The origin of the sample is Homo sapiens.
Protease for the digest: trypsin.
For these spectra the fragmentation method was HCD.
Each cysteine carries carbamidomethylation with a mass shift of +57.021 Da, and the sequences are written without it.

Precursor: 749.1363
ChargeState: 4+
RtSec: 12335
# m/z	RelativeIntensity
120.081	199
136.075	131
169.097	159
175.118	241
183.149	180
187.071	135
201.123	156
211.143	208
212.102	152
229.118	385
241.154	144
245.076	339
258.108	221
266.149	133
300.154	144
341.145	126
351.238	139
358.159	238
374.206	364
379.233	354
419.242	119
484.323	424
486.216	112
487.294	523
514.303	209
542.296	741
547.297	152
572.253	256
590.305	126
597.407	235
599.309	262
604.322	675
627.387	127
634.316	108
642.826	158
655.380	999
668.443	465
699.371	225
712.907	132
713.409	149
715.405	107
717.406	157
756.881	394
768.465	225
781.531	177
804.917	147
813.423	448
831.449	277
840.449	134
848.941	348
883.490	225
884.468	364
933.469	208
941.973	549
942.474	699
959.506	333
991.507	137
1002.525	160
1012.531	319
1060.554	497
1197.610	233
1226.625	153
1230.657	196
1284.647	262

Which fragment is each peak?
b6 (655.380), b5 (542.296), y17++ iso1 (942.474), y5 (604.322), y17++ (941.973), internal-PIYI (487.294), y9 (1060.554), y14++ (813.423), y13++ (756.881), internal-LD (229.118), internal-PIY (374.206), y16++ (884.468), b4 (379.233), y15++ (848.941), internal-DE (245.076), y8 (959.506), b9 (1012.531), y7 (831.449), y10++ (599.309), y11 (1284.647), y1 (175.118), internal-LDE (358.159), y10 (1197.610), b7 (768.465), b8 (883.490), y12++ (699.371), internal-DAA (258.108), a5 (514.303), internal-PI (211.143), y17-NH3++ (933.469), internal-PI-CO (183.149), b2 (169.097), y11++ (642.826), y6 (717.406), internal-LS (201.123), b11 (1226.625), y4 (547.297), y14-NH3++ (804.917), internal-ALD (300.154), a4 (351.238), y18++ (991.507), internal-DA (187.071), b3 (266.149), imm(Y) (136.075), a6 (627.387), y10-H2O++ (590.305), y3 (419.242), y11-NH3++ (634.316), internal-PIYILD (715.405)

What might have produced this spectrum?
PAPIYILDEVDAALDLSHTQNIGQMLR
Estimated confidence: confident, 99%
Probably co-isolated: VGQYVVDLTSFEQLALPVLR/3 at m/z 749.75, with y4 (484.323), y5 (597.407), y6 (668.443), y7 (781.531)